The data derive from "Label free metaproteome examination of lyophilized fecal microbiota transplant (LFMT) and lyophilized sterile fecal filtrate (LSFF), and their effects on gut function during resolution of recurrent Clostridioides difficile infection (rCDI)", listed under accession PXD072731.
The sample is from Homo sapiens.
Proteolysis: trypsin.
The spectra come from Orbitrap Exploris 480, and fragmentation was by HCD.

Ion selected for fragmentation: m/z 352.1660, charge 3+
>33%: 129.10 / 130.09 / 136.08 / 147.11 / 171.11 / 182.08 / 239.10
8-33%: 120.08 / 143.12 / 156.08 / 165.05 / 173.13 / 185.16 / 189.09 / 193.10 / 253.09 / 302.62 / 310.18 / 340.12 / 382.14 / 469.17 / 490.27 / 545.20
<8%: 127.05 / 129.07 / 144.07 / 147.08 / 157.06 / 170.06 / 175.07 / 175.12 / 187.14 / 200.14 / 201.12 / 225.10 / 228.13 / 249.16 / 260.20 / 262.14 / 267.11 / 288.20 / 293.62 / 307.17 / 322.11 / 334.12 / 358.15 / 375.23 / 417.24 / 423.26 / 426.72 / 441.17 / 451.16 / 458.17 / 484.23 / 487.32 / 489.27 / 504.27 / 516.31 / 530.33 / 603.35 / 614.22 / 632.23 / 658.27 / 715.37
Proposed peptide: SDHEYLYK
Estimated confidence: 0.99
From protein: Dipeptidyl peptidase 4 (DPP4, P27487) | Protein positions: 64-71 | Observed mass: 1053.476 Da | Termini: one end was not made by the enzyme
Identified fragments: 147.11 y1 | 310.18 y2 | 423.26 y3 | 715.37 y5 | 426.72 y6²⁺ | 484.23 y7²⁺ | 340.12 b3 | 469.17 b4 | 632.23 b5 | 129.10 y1-H2O | 130.09 y1-NH3 | 147.08 y2-NH3²⁺ | 322.11 b3-H2O | 451.16 b4-H2O | 614.22 b5-H2O | 175.07 a2 | 441.17 a4 | 382.14 internal-DHE | 545.20 internal-DHEY | 136.08 immonium Y